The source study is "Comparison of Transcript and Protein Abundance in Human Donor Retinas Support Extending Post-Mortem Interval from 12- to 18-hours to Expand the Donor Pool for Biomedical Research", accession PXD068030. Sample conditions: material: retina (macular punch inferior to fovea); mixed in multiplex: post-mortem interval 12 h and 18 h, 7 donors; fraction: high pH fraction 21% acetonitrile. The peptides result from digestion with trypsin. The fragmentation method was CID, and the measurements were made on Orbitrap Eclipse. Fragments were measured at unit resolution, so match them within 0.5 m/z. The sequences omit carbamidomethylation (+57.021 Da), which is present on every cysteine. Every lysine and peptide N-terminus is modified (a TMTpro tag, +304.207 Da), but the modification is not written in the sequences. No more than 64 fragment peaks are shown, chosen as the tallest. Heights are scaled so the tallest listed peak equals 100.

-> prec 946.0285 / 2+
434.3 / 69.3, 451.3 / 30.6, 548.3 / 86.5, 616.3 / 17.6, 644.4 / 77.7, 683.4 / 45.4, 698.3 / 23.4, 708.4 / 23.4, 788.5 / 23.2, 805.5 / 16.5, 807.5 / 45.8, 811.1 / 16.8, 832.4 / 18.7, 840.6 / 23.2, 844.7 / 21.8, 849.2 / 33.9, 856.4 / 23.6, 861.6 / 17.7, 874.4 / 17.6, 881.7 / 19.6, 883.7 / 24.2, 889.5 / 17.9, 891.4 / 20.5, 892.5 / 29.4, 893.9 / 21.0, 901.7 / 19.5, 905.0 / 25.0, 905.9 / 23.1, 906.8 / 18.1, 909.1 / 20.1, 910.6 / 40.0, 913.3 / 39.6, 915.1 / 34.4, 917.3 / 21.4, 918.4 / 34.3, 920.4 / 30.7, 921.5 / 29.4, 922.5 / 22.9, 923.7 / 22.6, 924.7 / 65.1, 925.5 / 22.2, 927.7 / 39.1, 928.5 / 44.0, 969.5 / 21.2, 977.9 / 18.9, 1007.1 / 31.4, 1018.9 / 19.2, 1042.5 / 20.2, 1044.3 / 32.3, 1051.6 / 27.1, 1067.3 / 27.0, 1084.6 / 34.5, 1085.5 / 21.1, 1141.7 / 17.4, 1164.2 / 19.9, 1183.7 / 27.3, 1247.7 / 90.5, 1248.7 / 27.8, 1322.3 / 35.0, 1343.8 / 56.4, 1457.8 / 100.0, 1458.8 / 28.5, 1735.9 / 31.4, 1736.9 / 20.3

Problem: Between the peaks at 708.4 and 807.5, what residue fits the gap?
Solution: The gap comes to 99.1. The residue that fits is valine (V), residue mass 99.1.

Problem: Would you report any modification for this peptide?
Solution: No, there is none to report.

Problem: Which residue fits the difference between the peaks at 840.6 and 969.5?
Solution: The two peaks differ by 128.9; this matches glutamate (E), residue mass 129.0.

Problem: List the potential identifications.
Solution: EPLPVEDVCPK
Confidence: confident

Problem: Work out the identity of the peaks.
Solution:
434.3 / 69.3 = b1, 451.3 / 30.6 = y1, 548.3 / 86.5 = y2, 616.3 / 17.6 = n/a, 644.4 / 77.7 = b3, 683.4 / 45.4 = n/a, 698.3 / 23.4 = n/a, 708.4 / 23.4 = y3, 788.5 / 23.2 = n/a, 805.5 / 16.5 = n/a, 807.5 / 45.8 = y4, 811.1 / 16.8 = n/a, 832.4 / 18.7 = n/a, 840.6 / 23.2 = b5, 844.7 / 21.8 = n/a, 849.2 / 33.9 = n/a, 856.4 / 23.6 = n/a, 861.6 / 17.7 = n/a, 874.4 / 17.6 = n/a, 881.7 / 19.6 = n/a, 883.7 / 24.2 = n/a, 889.5 / 17.9 = n/a, 891.4 / 20.5 = n/a, 892.5 / 29.4 = n/a, 893.9 / 21.0 = n/a, 901.7 / 19.5 = n/a, 905.0 / 25.0 = n/a, 905.9 / 23.1 = n/a, 906.8 / 18.1 = n/a, 909.1 / 20.1 = n/a, 910.6 / 40.0 = n/a, 913.3 / 39.6 = n/a, 915.1 / 34.4 = n/a, 917.3 / 21.4 = n/a, 918.4 / 34.3 = n/a, 920.4 / 30.7 = n/a, 921.5 / 29.4 = n/a, 922.5 / 22.9 = y5, 923.7 / 22.6 = n/a, 924.7 / 65.1 = n/a, 925.5 / 22.2 = n/a, 927.7 / 39.1 = n/a, 928.5 / 44.0 = n/a, 969.5 / 21.2 = b6, 977.9 / 18.9 = n/a, 1007.1 / 31.4 = n/a, 1018.9 / 19.2 = n/a, 1042.5 / 20.2 = n/a, 1044.3 / 32.3 = n/a, 1051.6 / 27.1 = y6, 1067.3 / 27.0 = n/a, 1084.6 / 34.5 = b7, 1085.5 / 21.1 = b7 isotope, 1141.7 / 17.4 = n/a, 1164.2 / 19.9 = n/a, 1183.7 / 27.3 = b8, 1247.7 / 90.5 = y8, 1248.7 / 27.8 = y8 isotope, 1322.3 / 35.0 = n/a, 1343.8 / 56.4 = b9, 1457.8 / 100.0 = y10, 1458.8 / 28.5 = y10 isotope, 1735.9 / 31.4 = n/a, 1736.9 / 20.3 = n/a